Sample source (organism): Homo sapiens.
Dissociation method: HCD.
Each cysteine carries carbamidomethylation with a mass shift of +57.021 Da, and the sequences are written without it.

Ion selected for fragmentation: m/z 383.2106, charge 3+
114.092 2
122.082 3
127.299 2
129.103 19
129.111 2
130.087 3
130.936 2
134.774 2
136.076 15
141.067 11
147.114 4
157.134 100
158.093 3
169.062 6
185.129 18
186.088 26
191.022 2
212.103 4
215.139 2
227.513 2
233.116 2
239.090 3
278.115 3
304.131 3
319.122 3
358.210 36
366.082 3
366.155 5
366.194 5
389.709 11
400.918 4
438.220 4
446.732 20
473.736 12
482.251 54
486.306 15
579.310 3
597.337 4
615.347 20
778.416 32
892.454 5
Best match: AIANYEKPNK
Assignment confidence: 0.99
Modified residues: none
Explained intensity: 86%
From protein: Zinc finger protein 416 (ZNF416, Q9BWM5)
Position in protein: 191-200
Protein's organism: Homo sapiens
Residues whose order the peaks leave open: A1-I2, P8-N9
Fragment assignments:
114.092 2 ?
122.082 3 ?
127.299 2 ?
129.103 19 y1-H2O
129.111 2 ?
130.087 3 y1-NH3
130.936 2 ?
134.774 2 ?
136.076 15 imm Y
141.067 11 ?
147.114 4 y1
157.134 100 a2
158.093 3 internal AN-CO
169.062 6 ?
185.129 18 b2
186.088 26 internal AN
191.022 2 ?
212.103 4 internal PN
215.139 2 ?
227.513 2 ?
233.116 2 ?
239.090 3 ?
278.115 3 internal NY
304.131 3 ?
319.122 3 ?
358.210 36 y3
366.082 3 ?
366.155 5 ?
366.194 5 ?
389.709 11 y6^2+
400.918 4 ?
438.220 4 y7-NH3^2+
446.732 20 y7^2+
473.736 12 y8-NH3^2+
482.251 54 y8^2+
486.306 15 y4
579.310 3 ?
597.337 4 y5-H2O
615.347 20 y5
778.416 32 y6
892.454 5 y7